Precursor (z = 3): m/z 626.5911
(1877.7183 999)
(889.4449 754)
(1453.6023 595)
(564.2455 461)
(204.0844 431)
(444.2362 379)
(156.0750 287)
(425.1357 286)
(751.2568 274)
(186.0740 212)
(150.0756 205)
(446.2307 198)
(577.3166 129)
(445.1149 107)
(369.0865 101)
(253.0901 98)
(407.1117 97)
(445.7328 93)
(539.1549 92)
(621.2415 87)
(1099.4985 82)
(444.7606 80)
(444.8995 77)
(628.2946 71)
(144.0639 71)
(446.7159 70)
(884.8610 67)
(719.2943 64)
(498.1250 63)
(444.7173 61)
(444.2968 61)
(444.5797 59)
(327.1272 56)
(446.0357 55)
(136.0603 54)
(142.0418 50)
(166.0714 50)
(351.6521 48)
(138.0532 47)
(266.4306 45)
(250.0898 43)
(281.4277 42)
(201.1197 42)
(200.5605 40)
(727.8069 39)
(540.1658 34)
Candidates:
#1 GDHDPNDPNVDHTGHNH | 90%
Elemental formula: C75H104N28O30
Calculated mass: 1876.7473 Da
Matched intensity: 29%
Cleavages seen: 4 of 16
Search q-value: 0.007
Protein match: Filaggrin-like (CELE_F40F8.5, H2L2A2)
Order taken from the database: G1-D4, P5-D7, P8-D11, H12-N16
Identified fragments:
mz,ion
156.0750,y1
351.6521,y6++
564.2455,y10++
1453.6023,y13
425.1357,b4
751.2568,b7
253.0901,y2-NH3
327.1272,int DPN

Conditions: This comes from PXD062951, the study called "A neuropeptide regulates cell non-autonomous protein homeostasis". Sample from Caenorhabditis elegans. Experimental condition: material: whole worms (adult hermaphrodites); time: day 2 of adulthood; medium: liquid culture with E. coli OP50; extract: methanol/water/acetic acid peptide extract, delipidated, size-excluded, C18 desalted. Digestion: none; peptides measured without protease treatment. Source instrument: Q Exactive.